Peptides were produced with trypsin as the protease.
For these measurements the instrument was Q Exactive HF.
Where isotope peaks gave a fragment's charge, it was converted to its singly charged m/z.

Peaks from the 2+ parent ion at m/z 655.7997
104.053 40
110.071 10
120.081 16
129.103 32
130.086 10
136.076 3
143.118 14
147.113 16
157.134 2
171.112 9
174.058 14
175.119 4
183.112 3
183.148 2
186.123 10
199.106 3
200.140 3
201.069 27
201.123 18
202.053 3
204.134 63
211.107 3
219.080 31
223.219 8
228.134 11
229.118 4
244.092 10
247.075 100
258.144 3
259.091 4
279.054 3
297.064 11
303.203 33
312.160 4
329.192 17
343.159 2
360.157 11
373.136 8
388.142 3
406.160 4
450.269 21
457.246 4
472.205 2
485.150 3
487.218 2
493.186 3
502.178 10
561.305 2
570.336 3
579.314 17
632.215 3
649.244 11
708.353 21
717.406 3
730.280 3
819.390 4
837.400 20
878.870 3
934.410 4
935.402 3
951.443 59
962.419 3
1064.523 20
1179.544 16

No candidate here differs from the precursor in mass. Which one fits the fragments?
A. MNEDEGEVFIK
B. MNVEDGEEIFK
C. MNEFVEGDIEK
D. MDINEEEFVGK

The answer is D, MDINEEEFVGK. b and y ions matched in the spectrum: 2 for A, 3 for B, 2 for C and 12 for D.

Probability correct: 99%
What each peak is: {"104.053": "immonium M", "120.081": "immonium F", "129.103": "y1-18", "130.086": "y1-17", "147.113": "y1", "186.123": "y2-18", "200.140": "internal IN-28", "201.123": "internal DI-28", "204.134": "y2", "219.080": "a2", "228.134": "internal IN", "229.118": "internal DI", "244.092": "internal NE", "247.075": "b2", "259.091": "internal EE", "303.203": "y3", "343.159": "internal DIN", "360.157": "b3", "373.136": "internal NEE", "406.160": "internal EEF", "450.269": "y4", "472.205": "internal DINE", "502.178": "internal NEEE", "561.305": "y5-18", "579.314": "y5", "708.353": "y6", "819.390": "y7-18", "837.400": "y7", "934.410": "y8-17", "951.443": "y8", "1064.523": "y9", "1179.544": "y10"}